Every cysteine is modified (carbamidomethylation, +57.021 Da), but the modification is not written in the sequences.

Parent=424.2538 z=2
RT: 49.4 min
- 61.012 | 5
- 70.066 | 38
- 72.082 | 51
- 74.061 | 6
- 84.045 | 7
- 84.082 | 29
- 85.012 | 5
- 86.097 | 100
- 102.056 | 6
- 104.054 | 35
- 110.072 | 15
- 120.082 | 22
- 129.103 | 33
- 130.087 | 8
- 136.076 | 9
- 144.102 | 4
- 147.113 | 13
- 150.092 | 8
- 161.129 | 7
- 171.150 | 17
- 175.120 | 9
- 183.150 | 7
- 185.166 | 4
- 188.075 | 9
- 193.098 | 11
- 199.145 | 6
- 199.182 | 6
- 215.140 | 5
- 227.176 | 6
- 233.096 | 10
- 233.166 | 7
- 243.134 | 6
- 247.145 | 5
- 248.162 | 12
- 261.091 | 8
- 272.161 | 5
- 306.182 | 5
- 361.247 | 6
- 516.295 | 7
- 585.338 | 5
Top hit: MELLLTK
Assignment confidence: 95%
Next best: none in contention
Modified residues: none | Monoisotopic mass: 846.4885 Da | Precursor error: +5.4 ppm | Bonds covered: 4 of 6 | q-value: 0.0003 | Source protein: Large ribosomal subunit protein bL9 (RplI, Q1Q7I4) | Residues: 1-7 | Organism: Kuenenia stuttgartiensis | Observed mass: 846.493 Da | Order not shown by the fragments: M1-E2
Peak annotations: 147.113 = y1+ +K | 248.162 = y2+ +T | 361.247 = y3+ +L | 261.091 = b2+ +ME | 129.103 = y1-H2O+ | 130.087 = y1-NH3+ | 233.096 = a2+ | 74.061 = imm T | 84.045 = imm E-H2O | 84.082 = imm K-NH3 | 86.097 = imm L/I | 102.056 = imm E | 104.054 = imm M

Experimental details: Organisms in this study: Candidatus Kuenenia stuttgartensis and Candidatus Brocadia sapporoensis. The study characterises the surface-layer protein glycosylation of anammox bacteria, mainly Ca. Kuenenia stuttgartiensis, using a new untargeted glycoproteomics approach that bins glycan masses from high-resolution shotgun proteomics data. Enrichment culture biomass and a gel-isolated putative surface-layer protein of Ca. Brocadia sapporoensis were analysed. Conditions of this sample: material: enrichment culture biomass. The peptides result from digestion with trypsin. Fragmentation by HCD; spectra measured on Q Exactive.